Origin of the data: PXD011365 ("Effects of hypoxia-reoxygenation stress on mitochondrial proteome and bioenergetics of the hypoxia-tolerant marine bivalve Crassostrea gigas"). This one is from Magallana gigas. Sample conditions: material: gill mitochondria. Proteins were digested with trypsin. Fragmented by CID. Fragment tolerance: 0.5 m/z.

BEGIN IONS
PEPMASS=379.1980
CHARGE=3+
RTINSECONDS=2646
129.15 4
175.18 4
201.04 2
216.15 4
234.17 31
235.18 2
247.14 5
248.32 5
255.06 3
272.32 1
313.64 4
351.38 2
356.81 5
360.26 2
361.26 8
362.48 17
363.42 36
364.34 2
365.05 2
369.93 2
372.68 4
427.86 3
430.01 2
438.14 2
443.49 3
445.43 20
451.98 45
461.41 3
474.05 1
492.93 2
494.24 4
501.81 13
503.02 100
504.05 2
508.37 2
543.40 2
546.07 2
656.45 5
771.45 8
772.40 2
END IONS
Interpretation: MDIWIKDSK
P(correct): 0.98
Modified residues: none; Molecular formula: C51H82N12O15S; Calculated monoisotopic mass: 1134.5743 Da; Mass error: -1.9 ppm; Share of listed intensity explained: 59%; Bond coverage: 6 of 8; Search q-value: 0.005; Neutral mass: 1134.572 Da; Order not shown by the fragments: I5-K6, S8-K9
Ions assigned: y(1)-H2O (129.15) | y(3)++ (175.18) | y(2)-H2O (216.15) | y(2) (234.17) | b(2) (247.14) | b(3) (360.26) | y(7)++ (445.43) | b(7)++ (451.98) | y(8)++ (503.02) | b(4) (546.07)